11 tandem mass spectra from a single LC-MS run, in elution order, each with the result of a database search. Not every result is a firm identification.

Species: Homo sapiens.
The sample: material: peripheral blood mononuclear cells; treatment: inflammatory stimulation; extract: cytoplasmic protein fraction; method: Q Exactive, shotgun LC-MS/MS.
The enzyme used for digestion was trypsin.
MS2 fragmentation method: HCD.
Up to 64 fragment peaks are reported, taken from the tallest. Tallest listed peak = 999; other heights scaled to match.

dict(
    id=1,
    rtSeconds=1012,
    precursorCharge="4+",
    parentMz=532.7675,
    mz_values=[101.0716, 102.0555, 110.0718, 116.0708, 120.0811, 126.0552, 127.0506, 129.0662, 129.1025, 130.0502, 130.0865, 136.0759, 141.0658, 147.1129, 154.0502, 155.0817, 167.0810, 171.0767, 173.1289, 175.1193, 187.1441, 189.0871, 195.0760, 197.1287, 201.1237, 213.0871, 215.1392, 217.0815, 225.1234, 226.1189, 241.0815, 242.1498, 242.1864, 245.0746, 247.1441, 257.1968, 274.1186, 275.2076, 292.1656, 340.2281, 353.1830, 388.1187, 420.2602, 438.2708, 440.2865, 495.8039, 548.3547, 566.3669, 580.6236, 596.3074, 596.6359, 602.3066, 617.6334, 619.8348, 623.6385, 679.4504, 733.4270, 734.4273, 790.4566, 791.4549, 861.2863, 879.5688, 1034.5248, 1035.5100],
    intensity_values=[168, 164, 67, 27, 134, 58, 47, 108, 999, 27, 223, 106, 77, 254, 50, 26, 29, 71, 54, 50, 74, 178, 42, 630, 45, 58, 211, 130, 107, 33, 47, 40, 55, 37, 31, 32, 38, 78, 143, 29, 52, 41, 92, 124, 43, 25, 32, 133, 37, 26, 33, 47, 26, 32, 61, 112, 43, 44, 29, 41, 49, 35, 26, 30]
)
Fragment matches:
101.0716,immonium Q
102.0555,a(1)
129.1025,y(1)-H2O
130.0865,y(1)-NH3
136.0759,immonium Y
147.1129,y(1)
215.1392,a(2)
225.1234,b(2)-H2O
257.1968,y(2)-H2O
275.2076,y(2)
340.2281,y(5)++
353.1830,b(3)-H2O
420.2602,y(3)-H2O
438.2708,y(3)
440.2865,y(7)++
495.8039,y(8)-H2O++
548.3547,y(4)-H2O
566.3669,y(4)
619.8348,y(10)++
679.4504,y(5)
879.5688,y(7)
Peptide: ELQEM[Oxidation]DKDDESLIKYKK
Chance of being right: 0.90
Alternatives: none

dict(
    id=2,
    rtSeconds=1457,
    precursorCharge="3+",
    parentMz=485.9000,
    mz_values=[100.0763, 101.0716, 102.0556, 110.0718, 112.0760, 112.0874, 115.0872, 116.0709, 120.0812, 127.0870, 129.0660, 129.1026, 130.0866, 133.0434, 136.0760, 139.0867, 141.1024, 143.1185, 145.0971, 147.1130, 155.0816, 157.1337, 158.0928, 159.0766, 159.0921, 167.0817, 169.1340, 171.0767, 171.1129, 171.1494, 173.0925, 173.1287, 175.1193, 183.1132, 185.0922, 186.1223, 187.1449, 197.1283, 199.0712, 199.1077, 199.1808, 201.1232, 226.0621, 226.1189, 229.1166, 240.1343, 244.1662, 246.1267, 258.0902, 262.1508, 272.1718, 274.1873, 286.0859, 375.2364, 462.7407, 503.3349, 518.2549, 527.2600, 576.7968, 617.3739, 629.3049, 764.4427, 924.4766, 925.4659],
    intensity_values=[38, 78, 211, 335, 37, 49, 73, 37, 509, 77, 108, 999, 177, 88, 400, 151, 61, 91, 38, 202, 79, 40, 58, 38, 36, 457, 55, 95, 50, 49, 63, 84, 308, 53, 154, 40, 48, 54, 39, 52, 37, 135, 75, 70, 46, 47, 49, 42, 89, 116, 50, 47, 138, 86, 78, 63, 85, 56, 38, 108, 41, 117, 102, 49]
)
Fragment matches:
102.0556,immonium E
112.0874,immonium R-NH3
120.0812,immonium F
133.0434,immonium C(cam)
158.0928,y(1)-NH3
175.1193,y(1)
262.1508,y(2)
286.0859,b(2)-H2O
375.2364,y(3)
462.7407,y(7)++
503.3349,y(4)
518.2549,y(8)-H2O++
527.2600,y(8)++
576.7968,y(9)++
617.3739,y(5)
764.4427,y(6)
924.4766,y(7)
Peptide: [Carbamyl]-EMVEC[Carbamidomethyl]FNKISR
Chance of being right: 0.90
Alternatives: none

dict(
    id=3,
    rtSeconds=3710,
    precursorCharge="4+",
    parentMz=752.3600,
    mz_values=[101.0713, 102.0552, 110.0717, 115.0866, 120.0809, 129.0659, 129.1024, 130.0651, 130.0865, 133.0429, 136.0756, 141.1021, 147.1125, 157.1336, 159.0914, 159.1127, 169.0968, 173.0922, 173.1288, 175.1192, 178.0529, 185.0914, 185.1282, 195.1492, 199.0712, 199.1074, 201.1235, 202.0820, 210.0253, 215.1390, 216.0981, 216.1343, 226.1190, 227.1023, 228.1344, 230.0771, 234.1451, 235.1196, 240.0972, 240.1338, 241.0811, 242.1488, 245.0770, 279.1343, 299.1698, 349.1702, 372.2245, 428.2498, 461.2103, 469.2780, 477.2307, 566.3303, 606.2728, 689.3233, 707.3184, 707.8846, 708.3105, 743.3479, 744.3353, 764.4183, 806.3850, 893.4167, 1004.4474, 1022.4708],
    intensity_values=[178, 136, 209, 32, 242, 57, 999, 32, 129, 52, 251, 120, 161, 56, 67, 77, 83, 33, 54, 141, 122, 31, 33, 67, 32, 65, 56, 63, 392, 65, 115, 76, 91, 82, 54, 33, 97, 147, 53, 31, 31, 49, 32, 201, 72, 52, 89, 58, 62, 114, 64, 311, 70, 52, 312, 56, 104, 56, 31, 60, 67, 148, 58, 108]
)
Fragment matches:
101.0713,immonium Q
102.0552,a(1)
129.1024,y(1)-H2O
130.0865,y(1)-NH3
147.1125,y(1)
159.0914,immonium W
173.0922,a(2)
216.1343,y(2)-H2O
234.1451,y(2)
299.1698,internal NAL
349.1702,y(3)
428.2498,b(4)
477.2307,y(4)
606.2728,y(5)
707.3184,y(6)
806.3850,y(7)
893.4167,y(8)
1004.4474,y(9)-H2O
1022.4708,y(9)
Peptide: EAKVQWKVDNALQSGN[Deamidated]SQESVTEQDSK
Chance of being right: 0.20
Alternatives: EAKVQWKVDN[Deamidated]ALQSGNSQESVTEQDSK (0.20); EAKVQWKVDNALQ[Deamidated]SGNSQESVTEQDSK (0.20); EAKVQ[Deamidated]WKVDNALQSGNSQESVTEQDSK (0.10)
The peaks do not settle the modification site.

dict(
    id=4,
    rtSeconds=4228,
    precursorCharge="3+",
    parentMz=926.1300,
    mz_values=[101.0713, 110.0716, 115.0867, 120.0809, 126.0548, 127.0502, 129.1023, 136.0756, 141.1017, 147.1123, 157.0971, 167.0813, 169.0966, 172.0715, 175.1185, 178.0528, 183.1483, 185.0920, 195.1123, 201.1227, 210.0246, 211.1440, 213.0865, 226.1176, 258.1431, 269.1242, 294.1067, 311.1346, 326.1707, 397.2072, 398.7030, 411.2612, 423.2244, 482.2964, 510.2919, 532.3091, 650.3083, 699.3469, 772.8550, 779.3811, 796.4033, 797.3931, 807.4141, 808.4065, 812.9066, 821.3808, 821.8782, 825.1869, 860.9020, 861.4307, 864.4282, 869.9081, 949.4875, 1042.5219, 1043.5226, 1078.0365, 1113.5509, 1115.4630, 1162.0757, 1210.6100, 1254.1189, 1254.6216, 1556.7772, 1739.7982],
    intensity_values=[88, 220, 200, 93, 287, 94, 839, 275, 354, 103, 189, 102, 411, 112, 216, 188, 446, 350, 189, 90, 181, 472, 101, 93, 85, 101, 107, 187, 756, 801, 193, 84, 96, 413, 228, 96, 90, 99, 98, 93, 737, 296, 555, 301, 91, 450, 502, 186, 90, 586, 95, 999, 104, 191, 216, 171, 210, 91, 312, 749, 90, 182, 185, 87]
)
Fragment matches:
101.0713,immonium Q
172.0715,b(2)
175.1185,y(1)
226.1176,internal GAP
269.1242,b(3)
398.7030,y(10)++
650.3083,b(14)-NH3++
699.3469,y(9)
779.3811,y(10)-NH3
796.4033,y(10)
949.4875,y(20)++
1042.5219,y(22)++
1078.0365,y(23)++
1113.5509,y(24)++
1162.0757,y(25)++
1210.6100,y(26)++
1254.1189,y(27)++
1254.6216,y(27)++ iso1
1556.7772,y(17)
Peptide: GNPSPPAAGEGQRPPPPLC[Carbamidomethyl]VPGGGGGAPAR isolated at M+1
Chance of being right: 0.90
Alternatives: none

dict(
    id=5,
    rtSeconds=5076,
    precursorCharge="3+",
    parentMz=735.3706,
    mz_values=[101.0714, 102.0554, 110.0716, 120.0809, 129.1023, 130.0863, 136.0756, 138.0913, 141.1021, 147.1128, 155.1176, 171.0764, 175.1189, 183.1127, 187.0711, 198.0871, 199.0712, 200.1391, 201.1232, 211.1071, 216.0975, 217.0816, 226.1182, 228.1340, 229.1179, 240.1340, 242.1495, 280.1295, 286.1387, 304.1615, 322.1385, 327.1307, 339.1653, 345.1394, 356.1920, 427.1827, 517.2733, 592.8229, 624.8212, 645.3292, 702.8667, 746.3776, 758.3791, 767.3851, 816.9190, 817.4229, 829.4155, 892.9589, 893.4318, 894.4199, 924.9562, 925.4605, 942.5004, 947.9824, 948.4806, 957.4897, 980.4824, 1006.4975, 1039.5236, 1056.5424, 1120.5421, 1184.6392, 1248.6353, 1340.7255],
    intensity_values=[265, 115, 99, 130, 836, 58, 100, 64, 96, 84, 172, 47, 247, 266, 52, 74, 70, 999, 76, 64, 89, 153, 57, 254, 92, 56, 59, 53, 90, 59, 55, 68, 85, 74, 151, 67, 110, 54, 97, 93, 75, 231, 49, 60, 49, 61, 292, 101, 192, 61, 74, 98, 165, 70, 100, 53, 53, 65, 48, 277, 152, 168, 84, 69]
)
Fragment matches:
101.0714,immonium Q
102.0554,immonium E
175.1189,y(1)
200.1391,a(2)
211.1071,b(2)-NH3
228.1340,b(2)
286.1387,internal VEG
304.1615,y(2)
327.1307,internal QSE-H2O
339.1653,b(3)-NH3
345.1394,internal QSE
356.1920,b(3)
517.2733,y(4)
592.8229,y(10)-CH4SO++
624.8212,y(10)++
645.3292,y(5)
702.8667,y(12)++
746.3776,y(6)
758.3791,y(13)-H2O++
767.3851,y(13)++
816.9190,y(14)++
817.4229,y(14)++ iso1
829.4155,y(7)-CH4SO
892.9589,y(16)-CH4SO++
924.9562,y(16)++
925.4605,y(16)++ iso1
942.5004,y(8)-CH4SO
980.4824,y(17)-NH3++
1006.4975,y(8)
1056.5424,y(9)-CH4SO
1120.5421,y(9)
1184.6392,y(10)-CH4SO
1248.6353,y(10)
1340.7255,y(12)-CH4SO
Peptide: NLQSEVEGVKNIM[Oxidation]TQNVER
Chance of being right: 0.99
Alternatives: none

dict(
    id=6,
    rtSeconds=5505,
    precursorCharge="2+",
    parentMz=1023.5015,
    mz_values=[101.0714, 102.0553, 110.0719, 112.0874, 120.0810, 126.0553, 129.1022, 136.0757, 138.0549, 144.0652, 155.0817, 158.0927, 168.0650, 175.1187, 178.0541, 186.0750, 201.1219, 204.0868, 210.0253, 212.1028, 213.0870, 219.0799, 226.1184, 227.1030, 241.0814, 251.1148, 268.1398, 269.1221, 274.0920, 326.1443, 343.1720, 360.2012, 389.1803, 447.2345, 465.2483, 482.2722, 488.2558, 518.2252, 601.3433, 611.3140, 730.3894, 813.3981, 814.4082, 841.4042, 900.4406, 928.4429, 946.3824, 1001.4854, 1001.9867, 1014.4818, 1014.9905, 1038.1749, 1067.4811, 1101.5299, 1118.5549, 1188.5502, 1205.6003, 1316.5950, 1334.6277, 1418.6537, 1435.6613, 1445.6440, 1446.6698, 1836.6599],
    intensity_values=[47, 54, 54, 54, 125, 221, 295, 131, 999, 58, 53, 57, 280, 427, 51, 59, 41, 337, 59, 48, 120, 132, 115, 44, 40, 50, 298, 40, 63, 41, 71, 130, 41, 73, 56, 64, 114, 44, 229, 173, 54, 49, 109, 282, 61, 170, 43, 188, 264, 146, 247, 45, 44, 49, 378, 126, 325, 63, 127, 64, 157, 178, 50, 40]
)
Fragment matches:
101.0714,immonium Q
102.0553,immonium E
112.0874,immonium R-NH3
136.0757,immonium Y
158.0927,y(1)-NH3
175.1187,y(1)
251.1148,b(2)-NH3
268.1398,b(2)
343.1720,y(3)-NH3
360.2012,y(3)
389.1803,internal PYQ
465.2483,b(4)-NH3
482.2722,b(4)
488.2558,y(4)
518.2252,internal PYQE
601.3433,y(5)
611.3140,b(5)
730.3894,y(6)
841.4042,b(7)
900.4406,a(8)
928.4429,b(8)
1014.4818,p-H2O++
1014.9905,p-NH3++
1101.5299,y(9)-NH3
1118.5549,y(9)
1188.5502,b(10)
1205.6003,y(10)
1316.5950,b(11)
1334.6277,y(11)
1418.6537,y(12)-NH3
1435.6613,y(12)
1445.6440,b(12)
Peptide: [Gln->pyro-Glu]-QRITETESPYQELQGQR
Chance of being right: 0.99
Alternatives: none

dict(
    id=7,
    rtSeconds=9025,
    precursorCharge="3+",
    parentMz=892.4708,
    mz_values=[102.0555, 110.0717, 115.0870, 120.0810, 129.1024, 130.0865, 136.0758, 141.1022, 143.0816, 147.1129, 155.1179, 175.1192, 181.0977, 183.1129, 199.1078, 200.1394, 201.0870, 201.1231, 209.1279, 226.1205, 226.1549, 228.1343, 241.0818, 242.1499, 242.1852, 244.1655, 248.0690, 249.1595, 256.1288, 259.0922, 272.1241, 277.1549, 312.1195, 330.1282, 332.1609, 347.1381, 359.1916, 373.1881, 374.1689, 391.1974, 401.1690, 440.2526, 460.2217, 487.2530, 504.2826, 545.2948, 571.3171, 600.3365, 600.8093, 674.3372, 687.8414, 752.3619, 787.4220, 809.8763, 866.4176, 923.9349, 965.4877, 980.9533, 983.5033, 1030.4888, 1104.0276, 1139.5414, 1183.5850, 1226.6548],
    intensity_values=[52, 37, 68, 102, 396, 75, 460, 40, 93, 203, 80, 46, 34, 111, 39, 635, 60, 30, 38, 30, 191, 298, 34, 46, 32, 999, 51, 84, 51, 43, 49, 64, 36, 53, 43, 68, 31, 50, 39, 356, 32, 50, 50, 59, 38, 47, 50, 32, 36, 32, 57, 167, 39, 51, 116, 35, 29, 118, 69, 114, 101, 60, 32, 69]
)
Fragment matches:
102.0555,immonium E
129.1024,y(1)-H2O
130.0865,y(1)-NH3
136.0758,immonium Y
147.1129,y(1)
181.0977,internal PT-H2O
183.1129,internal LS-H2O
199.1078,internal PT
200.1394,a(2)
201.1231,internal LS
226.1549,y(2)-H2O
228.1343,b(2)
242.1499,internal LQ
242.1852,internal LK
244.1655,y(2)
248.0690,internal SC[Carbamidomethyl]
249.1595,internal LY-CO
277.1549,internal LY
347.1381,internal SC[Carbamidomethyl]V
359.1916,y(3)
373.1881,b(3)-H2O
374.1689,b(3)-NH3
391.1974,b(3)
440.2526,y(4)-H2O
460.2217,internal LSC[Carbamidomethyl]V
487.2530,b(4)-NH3
504.2826,b(4)
545.2948,y(5)
674.3372,y(6)
787.4220,y(7)
1226.6548,y(11)
Peptide: NLYLSC[Carbamidomethyl]VLKDDKPTLQLESVDPK
Chance of being right: 0.90
Alternatives: none

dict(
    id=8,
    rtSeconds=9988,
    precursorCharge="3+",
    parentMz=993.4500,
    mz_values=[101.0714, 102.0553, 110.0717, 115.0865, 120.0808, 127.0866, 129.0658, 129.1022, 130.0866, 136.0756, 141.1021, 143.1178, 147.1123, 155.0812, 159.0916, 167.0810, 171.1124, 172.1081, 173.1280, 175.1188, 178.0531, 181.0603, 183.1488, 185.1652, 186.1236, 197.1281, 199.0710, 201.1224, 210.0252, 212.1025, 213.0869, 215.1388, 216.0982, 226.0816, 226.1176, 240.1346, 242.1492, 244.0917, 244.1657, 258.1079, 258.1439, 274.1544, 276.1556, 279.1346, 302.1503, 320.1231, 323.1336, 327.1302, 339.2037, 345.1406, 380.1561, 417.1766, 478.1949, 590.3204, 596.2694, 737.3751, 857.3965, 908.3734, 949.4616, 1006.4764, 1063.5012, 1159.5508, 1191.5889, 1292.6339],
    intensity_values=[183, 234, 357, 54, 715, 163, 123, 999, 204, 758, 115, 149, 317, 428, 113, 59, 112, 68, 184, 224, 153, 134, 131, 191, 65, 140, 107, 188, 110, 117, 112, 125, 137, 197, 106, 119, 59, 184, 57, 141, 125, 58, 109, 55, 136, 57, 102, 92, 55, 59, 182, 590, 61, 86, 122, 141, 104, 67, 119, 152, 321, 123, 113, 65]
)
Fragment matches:
102.0553,a(1)
120.0808,immonium F
129.1022,y(1)-H2O
130.0866,y(1)-NH3
136.0756,immonium Y
147.1123,y(1)
212.1025,internal GGP
216.0982,a(2)
226.0816,b(2)-H2O
244.0917,b(2)
258.1079,internal GAE
258.1439,y(2)-H2O
276.1556,y(2)
302.1503,internal PGF
320.1231,internal GFD
323.1336,b(3)-H2O
327.1302,internal GGPD
345.1406,internal SGAE
380.1561,b(4)-H2O
417.1766,internal PGFD
590.3204,y(5)
737.3751,y(6)
857.3965,y(16)++
949.4616,y(8)
1006.4764,y(9)
1063.5012,y(10)
1159.5508,y(22)++
1191.5889,y(11)
1292.6339,y(12)
Peptide: ENPGFDFSGAEISGNYTKGGPDFSNLEK isolated at M+1
Chance of being right: 0.70
Alternatives: ENPGFDFSGAEISGN[Deamidated]YTKGGPDFSNLEK (0.20)
Either deamidation, or the instrument picked a heavier isotope.

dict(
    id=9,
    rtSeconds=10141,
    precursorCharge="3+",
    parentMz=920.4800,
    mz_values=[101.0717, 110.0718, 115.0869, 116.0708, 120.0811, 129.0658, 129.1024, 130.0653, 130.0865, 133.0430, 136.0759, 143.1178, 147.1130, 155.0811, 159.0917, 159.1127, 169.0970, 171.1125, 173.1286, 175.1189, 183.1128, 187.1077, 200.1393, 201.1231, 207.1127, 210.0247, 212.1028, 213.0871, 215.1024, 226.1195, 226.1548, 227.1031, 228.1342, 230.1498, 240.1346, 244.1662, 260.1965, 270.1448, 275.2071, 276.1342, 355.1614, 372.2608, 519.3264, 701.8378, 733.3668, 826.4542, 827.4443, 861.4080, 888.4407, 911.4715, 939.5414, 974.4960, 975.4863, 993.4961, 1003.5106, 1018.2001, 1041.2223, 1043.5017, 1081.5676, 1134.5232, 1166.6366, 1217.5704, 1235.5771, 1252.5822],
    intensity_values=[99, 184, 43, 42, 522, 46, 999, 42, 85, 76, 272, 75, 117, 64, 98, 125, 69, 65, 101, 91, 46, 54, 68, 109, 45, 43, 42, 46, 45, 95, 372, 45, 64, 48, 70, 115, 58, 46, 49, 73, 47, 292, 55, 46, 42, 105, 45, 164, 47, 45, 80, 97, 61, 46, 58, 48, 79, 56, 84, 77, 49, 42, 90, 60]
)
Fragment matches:
120.0811,immonium F
129.1024,y(1)-H2O
130.0865,y(1)-NH3
133.0430,immonium C(cam)
136.0759,immonium Y
147.1130,y(1)
187.1077,a(2)
215.1024,b(2)
275.2071,y(2)
372.2608,y(3)
519.3264,y(4)
826.4542,y(7)
861.4080,b(7)
939.5414,y(8)
974.4960,b(8)
1134.5232,b(9)
1217.5704,b(10)-H2O
1235.5771,b(10)
Peptide: VDVFREDLC[Carbamidomethyl]TKTENLLGSYFPKK
Chance of being right: 0.90
Alternatives: none

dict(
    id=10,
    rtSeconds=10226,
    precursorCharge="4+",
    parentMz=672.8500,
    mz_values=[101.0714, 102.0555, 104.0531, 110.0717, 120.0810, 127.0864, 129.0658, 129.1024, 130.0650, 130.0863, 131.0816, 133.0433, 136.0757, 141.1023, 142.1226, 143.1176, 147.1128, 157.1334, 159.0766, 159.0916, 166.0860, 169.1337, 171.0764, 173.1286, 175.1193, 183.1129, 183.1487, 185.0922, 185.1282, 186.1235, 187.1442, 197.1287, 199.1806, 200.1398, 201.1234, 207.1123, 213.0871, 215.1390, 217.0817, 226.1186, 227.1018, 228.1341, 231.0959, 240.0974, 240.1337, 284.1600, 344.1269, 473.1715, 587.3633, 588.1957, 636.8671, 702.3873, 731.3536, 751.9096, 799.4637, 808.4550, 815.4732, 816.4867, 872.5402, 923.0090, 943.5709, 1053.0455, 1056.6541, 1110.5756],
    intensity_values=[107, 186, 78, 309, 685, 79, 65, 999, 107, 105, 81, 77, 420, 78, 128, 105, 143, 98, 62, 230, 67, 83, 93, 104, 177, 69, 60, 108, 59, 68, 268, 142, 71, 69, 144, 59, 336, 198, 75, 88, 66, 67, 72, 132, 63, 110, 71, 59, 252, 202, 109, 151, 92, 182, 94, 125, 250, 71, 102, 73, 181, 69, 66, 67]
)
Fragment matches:
101.0714,immonium Q
102.0555,immonium E
104.0531,immonium M
129.1024,y(1)-H2O
130.0863,y(1)-NH3
147.1128,y(1)
187.1442,a(2)
197.1287,b(2)-H2O
215.1390,b(2)
284.1600,b(3)-H2O
344.1269,internal PDM
473.1715,internal PDME
587.3633,y(5)
588.1957,internal PDMED
636.8671,y(11)++
702.3873,y(6)
751.9096,y(13)++
808.4550,y(14)++
815.4732,y(7)
943.5709,y(8)
1056.6541,y(9)
Peptide: ITSAPDMEDILTESEIKLDGVRQK
Chance of being right: 0.90
Alternatives: none

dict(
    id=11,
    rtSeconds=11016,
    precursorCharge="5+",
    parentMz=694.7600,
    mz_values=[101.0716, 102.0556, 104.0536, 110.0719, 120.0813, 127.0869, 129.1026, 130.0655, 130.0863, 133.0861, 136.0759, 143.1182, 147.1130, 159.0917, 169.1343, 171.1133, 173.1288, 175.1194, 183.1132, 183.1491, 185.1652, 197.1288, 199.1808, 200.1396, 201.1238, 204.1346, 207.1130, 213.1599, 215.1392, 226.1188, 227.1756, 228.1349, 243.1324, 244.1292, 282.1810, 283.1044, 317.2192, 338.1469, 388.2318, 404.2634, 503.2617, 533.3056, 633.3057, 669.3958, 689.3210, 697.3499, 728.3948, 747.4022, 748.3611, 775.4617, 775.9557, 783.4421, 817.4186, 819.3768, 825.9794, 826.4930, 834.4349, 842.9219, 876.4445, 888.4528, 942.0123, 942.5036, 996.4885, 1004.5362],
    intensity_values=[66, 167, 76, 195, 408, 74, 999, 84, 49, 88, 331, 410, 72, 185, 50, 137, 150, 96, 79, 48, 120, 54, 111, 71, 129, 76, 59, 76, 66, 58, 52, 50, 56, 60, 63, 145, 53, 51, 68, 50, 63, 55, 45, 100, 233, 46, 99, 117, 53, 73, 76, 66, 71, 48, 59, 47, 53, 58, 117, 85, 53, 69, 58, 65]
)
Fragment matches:
102.0556,immonium E
104.0536,immonium M
110.0719,immonium H
129.1026,y(1)-H2O
130.0863,y(1)-NH3
143.1182,a(2)
147.1130,y(1)
171.1133,b(2)
404.2634,y(3)
533.3056,y(4)
728.3948,b(8)
747.4022,y(6)
876.4445,y(7)
942.0123,y(16)++
1004.5362,y(8)
Peptide: GLASKAAELEMELN[Deamidated]EHSLVIDTLKEVDETRK
Chance of being right: 0.85
Alternatives: GLASKAAELEMELNEHSLVIDTLKEVDETRK isolated at M+1 (0.05)
Either deamidation, or the instrument picked a heavier isotope.